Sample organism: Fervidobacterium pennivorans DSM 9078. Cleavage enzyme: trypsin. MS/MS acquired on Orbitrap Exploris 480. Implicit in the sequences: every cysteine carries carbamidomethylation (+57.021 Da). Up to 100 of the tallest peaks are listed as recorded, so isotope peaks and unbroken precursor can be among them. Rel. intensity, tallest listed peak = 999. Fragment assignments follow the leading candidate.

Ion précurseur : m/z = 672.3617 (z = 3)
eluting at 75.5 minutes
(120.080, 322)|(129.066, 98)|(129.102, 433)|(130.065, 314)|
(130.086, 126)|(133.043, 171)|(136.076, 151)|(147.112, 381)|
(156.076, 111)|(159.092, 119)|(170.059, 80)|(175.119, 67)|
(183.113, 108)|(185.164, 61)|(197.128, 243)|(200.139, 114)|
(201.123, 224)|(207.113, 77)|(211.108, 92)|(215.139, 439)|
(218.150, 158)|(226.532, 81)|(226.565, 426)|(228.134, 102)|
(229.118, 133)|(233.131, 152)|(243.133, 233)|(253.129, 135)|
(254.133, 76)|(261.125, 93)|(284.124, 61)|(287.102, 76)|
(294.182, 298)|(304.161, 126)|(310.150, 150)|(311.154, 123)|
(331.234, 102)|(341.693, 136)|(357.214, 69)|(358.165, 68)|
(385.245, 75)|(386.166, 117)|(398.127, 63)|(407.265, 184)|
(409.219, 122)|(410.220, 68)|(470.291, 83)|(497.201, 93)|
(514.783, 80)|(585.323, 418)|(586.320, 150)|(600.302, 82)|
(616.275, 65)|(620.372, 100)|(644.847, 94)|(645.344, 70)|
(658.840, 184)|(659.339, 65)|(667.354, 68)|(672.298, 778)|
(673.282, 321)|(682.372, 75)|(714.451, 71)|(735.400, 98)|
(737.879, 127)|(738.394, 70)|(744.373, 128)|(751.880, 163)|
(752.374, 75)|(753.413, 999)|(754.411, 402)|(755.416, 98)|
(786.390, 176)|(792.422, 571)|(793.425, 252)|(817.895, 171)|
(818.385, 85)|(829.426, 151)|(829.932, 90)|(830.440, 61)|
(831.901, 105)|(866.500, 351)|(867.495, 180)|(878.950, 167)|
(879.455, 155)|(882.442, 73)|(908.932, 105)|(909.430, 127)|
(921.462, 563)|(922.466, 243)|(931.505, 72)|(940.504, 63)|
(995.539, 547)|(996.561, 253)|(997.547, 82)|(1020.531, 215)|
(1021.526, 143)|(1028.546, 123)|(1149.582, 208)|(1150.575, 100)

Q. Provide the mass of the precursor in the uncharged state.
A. The calculation (m/z − 1.00728) × 3 returns 2014.063 Da.

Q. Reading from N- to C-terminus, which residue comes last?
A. Lysine, written K.

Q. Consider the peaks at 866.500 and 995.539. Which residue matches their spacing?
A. gap=129.039; residue=glutamate (E); residue mass=129.043

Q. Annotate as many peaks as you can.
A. 147.112 is y1 +K | 294.182 is y2 +F | 407.265 is y3 +I | 620.372 is y5 +NV | 735.400 is y6 +D | 792.422 is y7 +G | 921.462 is y8 +E | 1020.531 is y9 +V | 1149.582 is y10 +E | 667.354 is y12(2+) +AI | 357.214 is b3 +KEV | 470.291 is b4 +I | 585.323 is b5 +D | 682.372 is b6 +P | 341.693 is b6(2+) | 753.413 is b7 +A | 866.500 is b8 +I | 995.539 is b9 +E | 129.102 is y1-H2O | 130.086 is y1-NH3 | 658.840 is y12-NH3(2+) | 201.123 is internal EV-CO | 211.108 is internal EV-H2O | 215.139 is internal IE-CO | 229.118 is internal EV | 243.133 is internal IE | 284.124 is internal DPA | 386.166 is internal GDNV | 120.080 is imm(F) | 659.339 is y12-NH3(2+)+i | 754.411 is b7+i | 755.416 is b7+2i | 793.425 is y7+i | 922.466 is y8+i | 1021.526 is y9+i

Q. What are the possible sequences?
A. KEVIDPAIEVEGDNVIFK
Confidence: firm
Other possibilities: -